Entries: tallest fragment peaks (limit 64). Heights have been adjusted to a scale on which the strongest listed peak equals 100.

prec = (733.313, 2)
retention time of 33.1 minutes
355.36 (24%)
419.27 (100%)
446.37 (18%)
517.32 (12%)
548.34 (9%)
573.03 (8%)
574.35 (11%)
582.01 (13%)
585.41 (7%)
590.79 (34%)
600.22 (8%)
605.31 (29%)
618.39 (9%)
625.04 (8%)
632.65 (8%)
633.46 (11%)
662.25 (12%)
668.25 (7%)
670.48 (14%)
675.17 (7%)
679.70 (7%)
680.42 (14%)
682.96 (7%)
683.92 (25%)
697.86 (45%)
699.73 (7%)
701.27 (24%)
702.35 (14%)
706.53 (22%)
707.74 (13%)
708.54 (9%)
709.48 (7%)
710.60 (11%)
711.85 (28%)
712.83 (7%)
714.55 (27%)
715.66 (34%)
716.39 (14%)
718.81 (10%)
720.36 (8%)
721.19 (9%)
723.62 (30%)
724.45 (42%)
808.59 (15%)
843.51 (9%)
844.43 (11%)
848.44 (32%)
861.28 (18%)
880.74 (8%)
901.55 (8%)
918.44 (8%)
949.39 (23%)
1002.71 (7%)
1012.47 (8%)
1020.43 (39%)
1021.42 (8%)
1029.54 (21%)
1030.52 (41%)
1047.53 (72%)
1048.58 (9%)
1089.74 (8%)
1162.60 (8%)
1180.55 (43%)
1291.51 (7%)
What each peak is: [(419.27, "y3"), (446.37, "b3"), (517.32, "b4"), (548.34, "y4"), (590.79, "y10(2+)"), (600.22, "b5-18"), (605.31, "y5"), (618.39, "b5"), (683.92, "y11(2+)"), (716.39, "y6-18"), (724.45, "p-18(2+)"), (843.51, "b7-18"), (844.43, "b7-17"), (848.44, "y7"), (861.28, "b7"), (901.55, "b8-17"), (918.44, "b8"), (949.39, "y8"), (1020.43, "y9"), (1021.42, "y9 iso1"), (1029.54, "b9-18"), (1047.53, "b9"), (1048.58, "b9 iso1"), (1162.60, "y10-18"), (1180.55, "y10"), (1291.51, "b11")]
Matches:
1) VWC[Carbamidomethyl]ATNEGEPM[Oxidation]R, probability 99%
PTMs: carbamidomethylation on C3 and oxidation on M11; Protein: E3 ubiquitin-protein ligase UBR4 (Ubr4, A2AN08); Protein positions: 4425-4436; Organism: Mus musculus; Precursor neutral mass: 1464.611 Da

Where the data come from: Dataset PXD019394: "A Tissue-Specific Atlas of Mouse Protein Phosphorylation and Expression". The sample analysed here came from Mus musculus. The sample: run type: fraction series; material: brain; extract: whole proteome, in-gel tryptic digest; fraction: 1. The peptides come from proteins digested with trypsin. Instrument and fragmentation method: LTQ Orbitrap, CID. Expect fragment mass errors of up to 0.5 m/z.